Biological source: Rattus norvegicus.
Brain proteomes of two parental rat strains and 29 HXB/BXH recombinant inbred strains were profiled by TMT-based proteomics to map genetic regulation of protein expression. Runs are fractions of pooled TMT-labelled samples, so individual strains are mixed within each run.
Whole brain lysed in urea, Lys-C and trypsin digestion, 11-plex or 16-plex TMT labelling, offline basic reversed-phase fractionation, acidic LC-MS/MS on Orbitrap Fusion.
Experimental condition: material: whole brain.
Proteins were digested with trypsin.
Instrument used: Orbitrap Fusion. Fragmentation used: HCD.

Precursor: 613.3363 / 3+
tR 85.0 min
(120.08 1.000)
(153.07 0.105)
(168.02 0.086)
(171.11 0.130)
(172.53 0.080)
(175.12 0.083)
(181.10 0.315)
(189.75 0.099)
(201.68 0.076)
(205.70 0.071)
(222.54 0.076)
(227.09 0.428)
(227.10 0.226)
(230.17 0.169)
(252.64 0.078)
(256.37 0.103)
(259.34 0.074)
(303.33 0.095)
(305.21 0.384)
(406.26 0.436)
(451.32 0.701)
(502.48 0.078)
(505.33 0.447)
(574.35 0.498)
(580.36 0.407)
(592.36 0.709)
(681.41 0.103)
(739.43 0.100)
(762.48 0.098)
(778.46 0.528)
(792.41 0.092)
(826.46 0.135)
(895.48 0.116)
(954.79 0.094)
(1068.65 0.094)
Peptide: [TMTpro]-TVSFSSM[Oxidation]PTEK[TMTpro]
Posterior probability: 99%
Alternative assignments: none
Modified residues: a TMTpro tag on the N-terminus, oxidation on M7 and a TMTpro tag on K11 | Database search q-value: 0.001 | Protein's organism: Rattus norvegicus | Residues whose order the peaks leave open: S6-M7
Ion assignments:
120.08: immonium F
305.21: whole tag
406.26: b1
451.32: y1
505.33: b2
574.35: b3-H2O
580.36: y2
592.36: b3
681.41: y3
739.43: b4
778.46: y4
826.46: b5
895.48: b6-H2O